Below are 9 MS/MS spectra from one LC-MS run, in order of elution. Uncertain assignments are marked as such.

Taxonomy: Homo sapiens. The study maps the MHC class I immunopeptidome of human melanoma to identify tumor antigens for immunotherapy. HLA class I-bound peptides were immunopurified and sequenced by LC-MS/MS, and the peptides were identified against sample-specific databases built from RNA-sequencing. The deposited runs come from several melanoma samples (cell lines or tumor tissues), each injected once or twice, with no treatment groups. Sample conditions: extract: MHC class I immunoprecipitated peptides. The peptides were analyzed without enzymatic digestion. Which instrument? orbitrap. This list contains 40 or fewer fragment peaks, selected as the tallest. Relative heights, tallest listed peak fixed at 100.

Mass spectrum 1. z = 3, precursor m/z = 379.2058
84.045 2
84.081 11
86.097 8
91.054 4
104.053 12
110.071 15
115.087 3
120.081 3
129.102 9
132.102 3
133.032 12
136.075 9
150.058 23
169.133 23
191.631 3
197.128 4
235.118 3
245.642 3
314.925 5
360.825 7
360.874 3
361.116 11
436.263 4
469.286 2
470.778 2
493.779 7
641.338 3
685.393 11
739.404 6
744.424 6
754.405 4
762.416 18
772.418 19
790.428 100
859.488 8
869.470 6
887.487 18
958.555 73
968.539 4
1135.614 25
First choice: SPRKPSHPVM
Confidence: 90%
Order not shown by the fragments: S1-K4, P5-H7
Peak assignments:
| m/z | ion |
|---|---|
| 84.081 | imm K-NH3 |
| 104.053 | imm M |
| 110.071 | imm H |
| 150.058 | y1 |
| 169.133 | int PV-CO |
| 197.128 | int PV |
| 235.118 | int HP |
| 469.286 | b4 |
| 493.779 | b9^2 |
| 772.418 | b7-H2O |
| 790.428 | b7 |
| 859.488 | a8 |
| 869.470 | b8-H2O |
| 887.487 | b8 |
| 968.539 | b9-H2O |

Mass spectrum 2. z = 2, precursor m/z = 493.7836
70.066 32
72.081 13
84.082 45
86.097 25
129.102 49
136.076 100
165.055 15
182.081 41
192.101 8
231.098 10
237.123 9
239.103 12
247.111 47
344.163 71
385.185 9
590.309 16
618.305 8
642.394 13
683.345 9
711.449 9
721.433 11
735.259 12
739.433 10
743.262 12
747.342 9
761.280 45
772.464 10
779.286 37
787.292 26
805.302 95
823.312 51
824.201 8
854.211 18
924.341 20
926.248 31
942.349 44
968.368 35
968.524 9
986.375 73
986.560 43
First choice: none found

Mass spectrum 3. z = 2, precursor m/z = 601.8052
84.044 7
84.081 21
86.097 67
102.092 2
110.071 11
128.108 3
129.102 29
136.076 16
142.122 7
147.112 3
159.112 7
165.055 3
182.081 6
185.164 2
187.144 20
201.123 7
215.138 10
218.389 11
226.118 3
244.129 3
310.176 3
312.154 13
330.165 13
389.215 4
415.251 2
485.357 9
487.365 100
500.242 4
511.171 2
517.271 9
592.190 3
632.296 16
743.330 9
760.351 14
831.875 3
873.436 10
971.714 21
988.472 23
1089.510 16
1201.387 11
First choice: ITDLQDQNQK
Confidence: 99%
Order not shown by the fragments: N8-Q9
Peak assignments:
| m/z | ion |
|---|---|
| 84.044 | imm Q-NH3 |
| 84.081 | imm K-NH3 |
| 86.097 | imm L/I |
| 129.102 | y1-H2O |
| 147.112 | y1 |
| 187.144 | a2 |
| 215.138 | b2 |
| 312.154 | b3-H2O |
| 330.165 | b3 |
| 389.215 | y3 |
| 500.242 | y4-NH3 |
| 517.271 | y4 |
| 632.296 | y5 |
| 743.330 | y6-NH3 |
| 760.351 | y6 |
| 873.436 | y7 |
| 988.472 | y8 |
| 1089.510 | y9 |

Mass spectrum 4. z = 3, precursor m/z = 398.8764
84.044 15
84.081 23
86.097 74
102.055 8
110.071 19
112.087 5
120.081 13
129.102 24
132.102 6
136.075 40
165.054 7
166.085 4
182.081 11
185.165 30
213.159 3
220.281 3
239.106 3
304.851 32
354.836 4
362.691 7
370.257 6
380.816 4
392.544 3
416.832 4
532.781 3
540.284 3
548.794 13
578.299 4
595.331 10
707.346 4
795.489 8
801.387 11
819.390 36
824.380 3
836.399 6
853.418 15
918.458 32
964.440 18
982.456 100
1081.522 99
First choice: LVEEETRRY
Confidence: 98%
Order not shown by the fragments: T6-R8
Peak assignments:
| m/z | ion |
|---|---|
| 84.044 | imm E-H2O |
| 86.097 | imm L/I |
| 102.055 | imm E |
| 112.087 | imm R-NH3 |
| 136.075 | imm Y |
| 182.081 | y1 |
| 185.165 | a2 |
| 213.159 | b2 |
| 362.691 | y5^2 |
| 578.299 | y4-NH3 |
| 595.331 | y4 |
| 707.346 | y5-NH3 |
| 836.399 | y6-NH3 |
| 853.418 | y6 |
| 964.440 | y7-H2O |
| 982.456 | y7 |
| 1081.522 | y8 |

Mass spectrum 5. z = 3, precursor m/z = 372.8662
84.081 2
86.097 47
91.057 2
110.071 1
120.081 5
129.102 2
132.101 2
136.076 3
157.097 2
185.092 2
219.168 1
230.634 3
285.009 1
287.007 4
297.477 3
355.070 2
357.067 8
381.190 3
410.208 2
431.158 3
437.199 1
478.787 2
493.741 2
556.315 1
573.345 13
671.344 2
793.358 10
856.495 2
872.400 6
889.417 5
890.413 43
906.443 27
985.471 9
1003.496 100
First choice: unknown

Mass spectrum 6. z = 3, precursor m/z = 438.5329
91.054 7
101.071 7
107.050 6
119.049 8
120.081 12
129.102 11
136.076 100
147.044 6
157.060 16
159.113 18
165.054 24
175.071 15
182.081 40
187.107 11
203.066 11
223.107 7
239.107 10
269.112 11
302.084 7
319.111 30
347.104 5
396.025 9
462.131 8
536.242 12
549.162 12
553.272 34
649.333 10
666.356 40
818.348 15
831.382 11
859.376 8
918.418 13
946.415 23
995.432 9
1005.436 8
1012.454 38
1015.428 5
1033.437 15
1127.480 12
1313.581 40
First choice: unidentified

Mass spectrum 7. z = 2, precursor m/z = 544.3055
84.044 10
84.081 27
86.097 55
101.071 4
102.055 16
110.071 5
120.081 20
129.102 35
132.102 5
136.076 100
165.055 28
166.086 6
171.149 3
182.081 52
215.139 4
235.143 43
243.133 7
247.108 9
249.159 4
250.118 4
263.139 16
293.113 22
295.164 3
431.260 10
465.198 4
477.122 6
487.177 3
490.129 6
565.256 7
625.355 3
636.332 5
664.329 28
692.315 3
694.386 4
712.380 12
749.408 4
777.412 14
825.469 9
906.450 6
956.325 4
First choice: VYISKTTYI
Confidence: 90%
Order not shown by the fragments: V1-Y2, K5-T7
Peak assignments:
| m/z | ion |
|---|---|
| 84.081 | imm K-NH3 |
| 86.097 | imm L/I |
| 132.102 | y1 |
| 136.076 | imm Y |
| 235.143 | a2 |
| 263.139 | b2 |
| 295.164 | y2 |
| 625.355 | y5 |
| 712.380 | y6 |
| 825.469 | y7 |

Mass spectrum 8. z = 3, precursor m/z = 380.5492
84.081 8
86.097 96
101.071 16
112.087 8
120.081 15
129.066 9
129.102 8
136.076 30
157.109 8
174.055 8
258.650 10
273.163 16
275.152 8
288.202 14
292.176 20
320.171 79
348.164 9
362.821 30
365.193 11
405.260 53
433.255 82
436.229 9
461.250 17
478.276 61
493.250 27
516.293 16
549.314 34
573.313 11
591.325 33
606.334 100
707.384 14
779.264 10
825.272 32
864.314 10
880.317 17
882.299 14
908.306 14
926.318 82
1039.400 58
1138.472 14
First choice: RYLGTSMKAL
Confidence: 45%
Peak assignments:
| m/z | ion |
|---|---|
| 84.081 | imm K-NH3 |
| 86.097 | imm L/I |
| 112.087 | imm R-NH3 |
| 136.076 | imm Y |
| 275.152 | y5^2 |
| 292.176 | a2 |
| 320.171 | b2 |
| 405.260 | a3 |
| 433.255 | b3 |
| 549.314 | y5 |
| 573.313 | b5-H2O |
| 591.325 | b5 |
| 707.384 | y7 |

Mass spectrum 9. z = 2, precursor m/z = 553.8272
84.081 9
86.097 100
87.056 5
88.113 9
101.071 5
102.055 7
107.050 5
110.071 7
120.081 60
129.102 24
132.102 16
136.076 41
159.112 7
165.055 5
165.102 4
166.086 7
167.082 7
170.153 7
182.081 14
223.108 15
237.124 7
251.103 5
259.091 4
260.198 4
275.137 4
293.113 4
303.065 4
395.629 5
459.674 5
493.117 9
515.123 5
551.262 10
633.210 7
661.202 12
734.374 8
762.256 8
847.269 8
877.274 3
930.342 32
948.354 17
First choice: KAIEEYLKL
Confidence: 35%
Peak assignments:
| m/z | ion |
|---|---|
| 84.081 | imm K-NH3 |
| 86.097 | imm L/I |
| 102.055 | imm E |
| 132.102 | y1 |
| 136.076 | imm Y |
| 260.198 | y2 |
| 734.374 | b6 |